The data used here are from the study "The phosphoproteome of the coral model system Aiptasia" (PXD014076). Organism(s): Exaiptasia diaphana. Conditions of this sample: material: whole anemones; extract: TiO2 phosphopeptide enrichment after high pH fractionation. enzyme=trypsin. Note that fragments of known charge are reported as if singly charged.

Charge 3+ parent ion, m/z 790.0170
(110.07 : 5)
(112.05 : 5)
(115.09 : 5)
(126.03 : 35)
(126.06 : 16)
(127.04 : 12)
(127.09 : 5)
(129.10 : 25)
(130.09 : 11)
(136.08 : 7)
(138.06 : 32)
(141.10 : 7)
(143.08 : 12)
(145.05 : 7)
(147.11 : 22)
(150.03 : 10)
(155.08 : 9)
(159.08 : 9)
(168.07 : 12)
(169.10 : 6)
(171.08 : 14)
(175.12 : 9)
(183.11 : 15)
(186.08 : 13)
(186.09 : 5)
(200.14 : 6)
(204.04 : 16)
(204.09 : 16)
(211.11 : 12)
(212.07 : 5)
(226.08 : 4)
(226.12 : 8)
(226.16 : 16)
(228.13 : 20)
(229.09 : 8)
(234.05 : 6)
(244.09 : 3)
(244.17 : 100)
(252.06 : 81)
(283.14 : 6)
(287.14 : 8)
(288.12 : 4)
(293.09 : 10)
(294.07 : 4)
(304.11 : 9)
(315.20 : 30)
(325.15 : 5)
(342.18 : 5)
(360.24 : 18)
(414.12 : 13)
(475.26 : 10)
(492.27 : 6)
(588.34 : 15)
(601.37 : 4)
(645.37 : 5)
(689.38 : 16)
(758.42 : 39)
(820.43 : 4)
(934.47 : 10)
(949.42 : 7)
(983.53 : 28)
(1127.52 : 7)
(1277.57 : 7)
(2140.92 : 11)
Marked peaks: 147.11 -> y_1 +K; 244.17 -> y_2 +P; 315.20 -> y_3 +A; 588.34 -> y_6 +SSV; 689.38 -> y_7 +T; 820.43 -> y_8 +M; 934.47 -> y_9 +N; 2140.92 -> y_19; 228.13 -> b_2 +IN; 342.18 -> b_3 +N; 129.10 -> y_1-H2O; 130.09 -> y_1-NH3; 226.16 -> y_2-H2O; 211.11 -> b_2-NH3; 325.15 -> b_3-NH3; 200.14 -> a_2
Ranking: {"INNEDLNNNNQENMTSSVAPK + a sodium ion in place of a proton (+21.982 Da) (site open)": "90%"}
Observed mass: 2367.029 Da